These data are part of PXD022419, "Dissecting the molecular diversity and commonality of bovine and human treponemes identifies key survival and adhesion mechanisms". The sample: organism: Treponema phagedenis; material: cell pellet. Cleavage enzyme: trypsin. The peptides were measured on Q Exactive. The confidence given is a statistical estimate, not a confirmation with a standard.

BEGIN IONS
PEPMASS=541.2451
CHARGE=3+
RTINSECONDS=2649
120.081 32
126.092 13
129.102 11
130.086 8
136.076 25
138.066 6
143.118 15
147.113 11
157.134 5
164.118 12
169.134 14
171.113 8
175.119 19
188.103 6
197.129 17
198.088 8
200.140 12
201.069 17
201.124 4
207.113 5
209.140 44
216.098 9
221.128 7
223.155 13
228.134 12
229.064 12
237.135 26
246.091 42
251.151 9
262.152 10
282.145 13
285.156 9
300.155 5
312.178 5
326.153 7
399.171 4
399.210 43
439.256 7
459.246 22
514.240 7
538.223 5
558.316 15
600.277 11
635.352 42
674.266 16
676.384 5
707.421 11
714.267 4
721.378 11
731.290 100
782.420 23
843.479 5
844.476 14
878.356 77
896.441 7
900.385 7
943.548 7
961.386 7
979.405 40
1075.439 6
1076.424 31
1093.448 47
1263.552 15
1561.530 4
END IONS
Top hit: MNIGINTFGC[+57.0215]DHSR
Probability: 99%
Also possible: n/a
Modifications: carbamidomethylation on C10; Molecular formula: C66H104N22O22S2; Theoretical neutral mass: 1620.7137 Da; Matched intensity: 56%; Bonds covered: 11 of 13; Source protein: Glycosyltransferase family 4 protein (FUT82_06625, A0A0B7GQV9); Order not fixed by the main ion series: M1-N2, G4-I5
Peak labels: y6 = 731.29; y7 = 878.36; y9 = 1093.45; y3 = 399.21; b2 = 246.09; y8 = 979.41; immonium F = 120.08; y9-NH3 = 1076.42; y1 = 175.12; y5 = 674.27; internal-IG-CO = 143.12; y11 = 1263.55; internal-NI-CO = 200.14; internal-NI = 228.13; b2-NH3 = 229.06; y2 = 262.15; internal-NIG = 285.16; internal-NT = 216.10; internal-IG = 171.11; internal-NT-H2O = 198.09; y8-H2O = 961.39; y4 = 514.24; y9-H2O = 1075.44; internal-NT-CO = 188.10; y9-H2O++ = 538.22; b4-NH3 = 399.17; y6-NH3 = 714.27
Likely also present: HISFDEGNYVFHR, 3+, precursor 540.92. Ions: b2 = 251.15; y2 = 312.18; y3 = 459.25; y4 = 558.32; b5 = 600.28; y5 = 721.38; b8 = 900.39